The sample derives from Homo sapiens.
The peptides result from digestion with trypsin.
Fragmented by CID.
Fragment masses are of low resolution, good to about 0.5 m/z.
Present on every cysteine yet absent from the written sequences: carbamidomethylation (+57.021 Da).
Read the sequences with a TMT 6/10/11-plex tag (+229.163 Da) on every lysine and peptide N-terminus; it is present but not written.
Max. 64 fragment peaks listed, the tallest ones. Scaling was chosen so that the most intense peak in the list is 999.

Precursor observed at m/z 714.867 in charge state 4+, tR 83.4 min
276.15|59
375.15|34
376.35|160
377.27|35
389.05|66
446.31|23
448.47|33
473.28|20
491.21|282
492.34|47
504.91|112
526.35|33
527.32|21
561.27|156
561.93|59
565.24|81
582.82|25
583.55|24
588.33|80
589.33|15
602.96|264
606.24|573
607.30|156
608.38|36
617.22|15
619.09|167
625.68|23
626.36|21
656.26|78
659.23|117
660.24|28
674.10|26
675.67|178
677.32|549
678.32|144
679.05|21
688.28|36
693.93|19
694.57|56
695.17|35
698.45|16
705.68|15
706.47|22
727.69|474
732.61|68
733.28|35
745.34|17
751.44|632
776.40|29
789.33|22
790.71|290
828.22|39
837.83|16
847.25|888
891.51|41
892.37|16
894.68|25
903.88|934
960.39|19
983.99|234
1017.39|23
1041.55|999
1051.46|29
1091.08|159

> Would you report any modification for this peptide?
No, none.

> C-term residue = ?
Lysine (K).

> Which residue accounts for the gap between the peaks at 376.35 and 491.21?
It works out to 114.86, which fits aspartate (D) (residue mass 115.03).

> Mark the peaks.
903.88: b15++
847.25: b14++
606.24: y3
677.32: y4
790.71: b13++
491.21: y2
983.99: b16++
675.67: b11++
619.09: b10++
376.35: y1
561.27: b9++
607.30: y3 isotope
678.32: y4 isotope
659.23: y4-H2O
504.91: b8++
588.33: y3-H2O
492.34: y2 isotope
891.51: y6
377.27: y1 isotope
526.35: y7++
1051.46: y7
776.40: y5
582.82: y8++
446.31: y6++
892.37: y6 isotope
589.33: y3-H2O isotope

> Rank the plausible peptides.
LEHGDGGILDLDDILCDVADDK - confident, 99%